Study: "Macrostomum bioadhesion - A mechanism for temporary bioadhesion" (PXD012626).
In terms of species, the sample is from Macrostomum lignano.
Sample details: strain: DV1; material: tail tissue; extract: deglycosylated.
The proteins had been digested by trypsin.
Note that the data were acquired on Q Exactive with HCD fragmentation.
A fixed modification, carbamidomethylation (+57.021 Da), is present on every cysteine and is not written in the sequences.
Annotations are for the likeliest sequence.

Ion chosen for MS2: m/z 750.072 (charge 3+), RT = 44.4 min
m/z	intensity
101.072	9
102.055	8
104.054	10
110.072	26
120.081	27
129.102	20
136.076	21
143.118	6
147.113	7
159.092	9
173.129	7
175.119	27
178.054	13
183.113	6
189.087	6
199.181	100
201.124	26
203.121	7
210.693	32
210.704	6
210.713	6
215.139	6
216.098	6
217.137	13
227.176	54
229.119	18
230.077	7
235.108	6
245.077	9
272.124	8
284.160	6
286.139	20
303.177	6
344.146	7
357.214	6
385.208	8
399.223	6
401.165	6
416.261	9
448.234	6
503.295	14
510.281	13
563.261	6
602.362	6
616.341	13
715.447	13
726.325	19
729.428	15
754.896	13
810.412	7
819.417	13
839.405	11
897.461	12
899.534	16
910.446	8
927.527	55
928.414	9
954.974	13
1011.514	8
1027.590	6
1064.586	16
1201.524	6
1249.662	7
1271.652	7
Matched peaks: 199.181 -> a2 | 927.527 -> y8 | 227.176 -> b2 | 175.119 -> y1 | 110.072 -> imm(H) | 201.124 -> internal-SL | 286.139 -> internal-IDG | 229.119 -> internal-ID | 1064.586 -> y9 | 503.295 -> y4 | 954.974 -> y18 2+ | 754.896 -> y14 2+ | 819.417 -> y15 2+ | 715.447 -> y6 | 897.461 -> y17 2+ | 101.072 -> imm(Q) | 416.261 -> y3 | 272.124 -> internal-DGV | 1011.514 -> y19 2+ | 102.055 -> imm(E) | 385.208 -> internal-IDGV | 1249.662 -> y11 | 173.129 -> internal-SL-CO | 810.412 -> y15-H2O 2+ | 189.087 -> internal-ST | 303.177 -> y2 | 183.113 -> internal-SL-H2O | 401.165 -> internal-DGVE | 399.223 -> internal-IIDG | 602.362 -> y5
Assignment: LIIDGVEASTGQHPDLVSLQR
Confidence: confident
Modified residues: none
Monoisotopic mass: 2247.1859 Da
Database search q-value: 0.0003
Stretches of unproven order: G5-V6, A8-T10, G11-Q12, P14-D15